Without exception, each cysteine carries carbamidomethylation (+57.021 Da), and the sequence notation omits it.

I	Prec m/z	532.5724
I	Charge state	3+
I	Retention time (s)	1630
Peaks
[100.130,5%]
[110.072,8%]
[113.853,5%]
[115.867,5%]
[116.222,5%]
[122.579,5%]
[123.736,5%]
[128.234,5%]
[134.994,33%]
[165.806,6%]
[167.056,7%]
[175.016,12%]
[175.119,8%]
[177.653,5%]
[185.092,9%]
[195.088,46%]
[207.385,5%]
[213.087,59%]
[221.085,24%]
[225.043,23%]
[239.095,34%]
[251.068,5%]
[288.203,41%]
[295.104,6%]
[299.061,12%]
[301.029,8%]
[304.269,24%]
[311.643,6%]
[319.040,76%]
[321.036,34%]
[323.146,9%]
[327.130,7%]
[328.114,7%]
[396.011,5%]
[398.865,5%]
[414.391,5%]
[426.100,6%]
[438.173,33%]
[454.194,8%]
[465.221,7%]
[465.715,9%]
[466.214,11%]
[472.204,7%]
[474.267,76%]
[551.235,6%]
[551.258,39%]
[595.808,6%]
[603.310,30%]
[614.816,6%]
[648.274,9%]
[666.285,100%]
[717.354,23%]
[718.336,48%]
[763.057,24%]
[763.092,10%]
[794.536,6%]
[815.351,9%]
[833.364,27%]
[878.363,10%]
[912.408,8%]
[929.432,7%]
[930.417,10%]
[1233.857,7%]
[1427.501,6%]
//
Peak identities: y1 +R at 175.119, y2 +L at 288.203, y4 +GE at 474.267, y5 +E at 603.310, y6 +N[+0.9840] at 718.336, y7 +D at 833.364, y8 +P at 930.417, y8++ at 465.715, b2 +GH at 195.088, b3 +Q at 323.146, b4 +D at 438.173, b5 +L at 551.258, b6 +D at 666.285, b8 +PD at 878.363, y7-H2O at 815.351, y8-H2O at 912.408, b6-H2O at 648.274, int(DP-CO) at 185.092, int(DP) at 213.087, int(DPD) at 328.114, int(QDLD) at 472.204, H immonium at 110.072, y8++ 13C at 466.214
Peptide: GHQDLDPDN[+0.9840]EGELR
Estimated confidence: 0.99
PTMs: deamidation on N9 | Matched intensity: 55% | Bonds covered: 11 of 13 | Observed mass: 1594.695 Da | Residues the ladder does not order: G1-H2, G11-E12

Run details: Sample species: Homo sapiens. Recorded for this sample: strain: U2OS; material: cells; extract: SUMO-modified peptides enriched; method: Q Exactive HF, fractionated; fraction: fraction 0. The protease used was trypsin. Fragmentation used: HCD.